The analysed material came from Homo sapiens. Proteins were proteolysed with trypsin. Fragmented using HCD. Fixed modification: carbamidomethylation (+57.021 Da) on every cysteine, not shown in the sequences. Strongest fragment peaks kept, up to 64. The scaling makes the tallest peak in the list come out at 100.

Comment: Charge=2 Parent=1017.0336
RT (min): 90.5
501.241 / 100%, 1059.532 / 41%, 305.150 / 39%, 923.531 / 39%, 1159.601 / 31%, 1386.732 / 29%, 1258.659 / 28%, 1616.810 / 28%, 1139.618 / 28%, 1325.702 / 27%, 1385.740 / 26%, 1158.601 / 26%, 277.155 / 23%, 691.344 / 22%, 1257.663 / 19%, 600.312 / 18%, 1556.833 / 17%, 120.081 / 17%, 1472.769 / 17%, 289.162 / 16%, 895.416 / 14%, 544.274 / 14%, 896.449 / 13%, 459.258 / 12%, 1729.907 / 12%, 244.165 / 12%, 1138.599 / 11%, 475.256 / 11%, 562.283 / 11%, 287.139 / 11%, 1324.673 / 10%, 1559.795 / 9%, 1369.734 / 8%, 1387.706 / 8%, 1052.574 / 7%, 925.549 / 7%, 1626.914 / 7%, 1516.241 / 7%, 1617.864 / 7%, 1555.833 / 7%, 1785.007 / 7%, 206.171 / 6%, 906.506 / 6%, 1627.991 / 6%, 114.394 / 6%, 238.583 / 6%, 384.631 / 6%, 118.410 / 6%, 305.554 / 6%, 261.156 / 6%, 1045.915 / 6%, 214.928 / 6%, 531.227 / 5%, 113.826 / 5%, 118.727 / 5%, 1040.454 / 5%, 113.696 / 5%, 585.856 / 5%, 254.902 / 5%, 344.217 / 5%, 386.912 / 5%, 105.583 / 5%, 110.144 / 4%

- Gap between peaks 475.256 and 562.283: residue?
  That is a gap of 87.027, so it matches serine (S) (residue mass 87.032).

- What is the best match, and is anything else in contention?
  [+42.0106]-VYIGSFWSQPLLVPDNR, probability 99%

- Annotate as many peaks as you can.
  imm. F = 120.081; a2 = 277.155; b2-H2O = 287.139; y2 = 289.162; b2 = 305.150; b4 = 475.256; y4 = 501.241; b5-H2O = 544.274; b5 = 562.283; y5 = 600.312; b6-H2O = 691.344; y8-NH3 = 906.506; y8 = 923.531

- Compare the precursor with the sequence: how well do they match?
  The calculated m/z comes out at 1017.0282, for an error of +5.3 ppm.

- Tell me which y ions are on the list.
  y2, y4, y5 and y8.